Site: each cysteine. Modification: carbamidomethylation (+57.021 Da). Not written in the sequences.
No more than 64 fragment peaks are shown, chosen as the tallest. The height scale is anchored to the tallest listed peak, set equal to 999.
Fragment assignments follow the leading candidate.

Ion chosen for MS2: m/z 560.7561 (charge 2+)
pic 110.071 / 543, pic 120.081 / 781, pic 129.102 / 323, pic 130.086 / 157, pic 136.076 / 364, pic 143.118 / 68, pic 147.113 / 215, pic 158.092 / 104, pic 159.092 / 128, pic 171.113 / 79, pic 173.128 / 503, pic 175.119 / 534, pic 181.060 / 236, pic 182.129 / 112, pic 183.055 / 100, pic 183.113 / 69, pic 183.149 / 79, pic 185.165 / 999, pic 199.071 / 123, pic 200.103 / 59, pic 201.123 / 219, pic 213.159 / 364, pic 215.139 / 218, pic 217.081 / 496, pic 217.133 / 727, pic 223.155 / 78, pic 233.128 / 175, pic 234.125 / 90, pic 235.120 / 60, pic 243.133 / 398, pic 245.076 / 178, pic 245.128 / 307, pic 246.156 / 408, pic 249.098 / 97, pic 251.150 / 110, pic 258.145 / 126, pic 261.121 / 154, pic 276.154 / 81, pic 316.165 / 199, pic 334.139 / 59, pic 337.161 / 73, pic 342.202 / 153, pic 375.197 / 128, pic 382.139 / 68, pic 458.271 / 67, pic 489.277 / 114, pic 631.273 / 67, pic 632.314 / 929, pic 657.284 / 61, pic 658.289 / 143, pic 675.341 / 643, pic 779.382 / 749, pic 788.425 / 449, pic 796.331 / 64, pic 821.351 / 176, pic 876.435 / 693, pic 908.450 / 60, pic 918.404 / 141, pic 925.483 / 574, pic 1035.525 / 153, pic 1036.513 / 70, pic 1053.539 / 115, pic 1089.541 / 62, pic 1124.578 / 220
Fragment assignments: 175.12 y1 +R, 246.16 y2 +A, 375.20 y3 +E, 632.31 y5 +AW, 779.38 y6 +F, 876.44 y7 +P, 245.08 b2 +DE, 158.09 y1-NH3, 217.08 a2, 316.17 internal PFA, 120.08 imm F, 159.09 imm W
Peptide: DEPFAWEAR - confident, 99%
Formula: C51H69N13O16; Precursor error: -0.8 ppm; Matched intensity: 33%; Cleavages seen: 6 of 8; Precursor neutral mass: 1119.498 Da; Residues the ladder does not order: D1-E2, A5-W6

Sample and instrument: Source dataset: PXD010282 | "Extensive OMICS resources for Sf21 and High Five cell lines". The study's record names Spodoptera frugiperda and Trichoplusia ni. The sample: strain: Sf21; material: cells; extract: tryptic peptides, high pH reversed-phase prefractionated; method: MaxQuant Andromeda peak list, HCD FTMS. Cleavage enzyme: trypsin. Charge deconvolution was applied to those fragments whose charge was readable.